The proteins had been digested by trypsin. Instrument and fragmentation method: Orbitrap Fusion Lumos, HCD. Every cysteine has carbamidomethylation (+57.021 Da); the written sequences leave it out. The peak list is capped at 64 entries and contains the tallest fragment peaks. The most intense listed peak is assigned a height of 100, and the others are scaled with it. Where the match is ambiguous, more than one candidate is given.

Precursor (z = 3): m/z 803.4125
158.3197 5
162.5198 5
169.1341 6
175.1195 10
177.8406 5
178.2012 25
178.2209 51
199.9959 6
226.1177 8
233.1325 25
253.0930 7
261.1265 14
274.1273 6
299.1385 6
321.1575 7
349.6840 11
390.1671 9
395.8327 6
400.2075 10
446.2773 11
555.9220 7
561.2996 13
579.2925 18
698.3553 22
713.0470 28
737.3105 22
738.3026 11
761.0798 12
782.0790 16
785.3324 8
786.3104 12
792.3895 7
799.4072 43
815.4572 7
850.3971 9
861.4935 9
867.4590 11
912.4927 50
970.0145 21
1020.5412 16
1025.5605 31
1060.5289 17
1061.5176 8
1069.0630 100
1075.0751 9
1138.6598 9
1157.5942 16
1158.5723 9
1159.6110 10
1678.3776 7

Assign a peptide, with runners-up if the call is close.
M(ox)LEEIM(ox)KYEALILTHDASIR
Chance of being right: 99%
Other contenders: n/a

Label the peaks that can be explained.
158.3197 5 unknown
162.5198 5 unknown
169.1341 6 unknown
175.1195 10 y1+
177.8406 5 unknown
178.2012 25 unknown
178.2209 51 unknown
199.9959 6 unknown
226.1177 8 unknown
233.1325 25 a2+
253.0930 7 unknown
261.1265 14 b2+
274.1273 6 unknown
299.1385 6 unknown
321.1575 7 unknown
349.6840 11 y6++
390.1671 9 b3+
395.8327 6 unknown
400.2075 10 y7++
446.2773 11 y4+
555.9220 7 unknown
561.2996 13 y5+
579.2925 18 unknown
698.3553 22 y6+
713.0470 28 unknown
737.3105 22 unknown
738.3026 11 unknown
761.0798 12 unknown
782.0790 16 precursor-CH4SO+++
785.3324 8 unknown
786.3104 12 unknown
792.3895 7 unknown
799.4072 43 y7+
815.4572 7 y14++
850.3971 9 unknown
861.4935 9 unknown
867.4590 11 unknown
912.4927 50 y8+
970.0145 21 unknown
1020.5412 16 unknown
1025.5605 31 unknown
1060.5289 17 unknown
1061.5176 8 unknown
1069.0630 100 unknown
1075.0751 9 unknown
1138.6598 9 y10+
1157.5942 16 unknown
1158.5723 9 unknown
1159.6110 10 unknown
1678.3776 7 unknown

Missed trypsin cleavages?
1 found, after K7.